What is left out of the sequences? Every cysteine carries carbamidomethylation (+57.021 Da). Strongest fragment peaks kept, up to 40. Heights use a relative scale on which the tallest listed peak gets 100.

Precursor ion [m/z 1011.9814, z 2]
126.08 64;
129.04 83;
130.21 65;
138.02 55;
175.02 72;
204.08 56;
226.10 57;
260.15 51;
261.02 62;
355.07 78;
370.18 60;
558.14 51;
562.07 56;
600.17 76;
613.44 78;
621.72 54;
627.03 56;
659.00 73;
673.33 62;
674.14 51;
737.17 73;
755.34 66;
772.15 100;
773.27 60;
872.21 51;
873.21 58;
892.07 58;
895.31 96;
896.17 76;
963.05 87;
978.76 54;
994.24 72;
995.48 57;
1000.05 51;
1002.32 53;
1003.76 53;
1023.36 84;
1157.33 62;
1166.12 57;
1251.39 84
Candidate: VDMQGQIVEQGTTNFGGNK
Confidence: 90%
Competing matches: none in contention
Calculated mass: 2021.9477 Da | Precursor error: +0.3 ppm | Matched intensity: 27% | Species: Drosophila melanogaster | Measured neutral mass: 2021.948 Da | Stretches of unproven order: V1-Q6, V8-E9, G11-T12, T13-G17, N18-K19
Annotation: 129.04: y1-18, 261.02: y2, 659.00: b6, 737.17: y7, 772.15: b7, 773.27: b7 M+1, 895.31: y9, 1023.36: y10, 1251.39: y12

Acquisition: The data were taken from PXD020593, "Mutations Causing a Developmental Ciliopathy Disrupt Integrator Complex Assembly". Organisms in this study: Drosophila melanogaster and Homo sapiens. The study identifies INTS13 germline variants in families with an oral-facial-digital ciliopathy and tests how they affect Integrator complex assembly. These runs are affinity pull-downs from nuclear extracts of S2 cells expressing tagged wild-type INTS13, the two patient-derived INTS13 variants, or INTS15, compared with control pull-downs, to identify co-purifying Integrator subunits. The sample was digested using trypsin. The data come from Orbitrap Fusion. Fragment masses are of low resolution, good to about 0.5 m/z.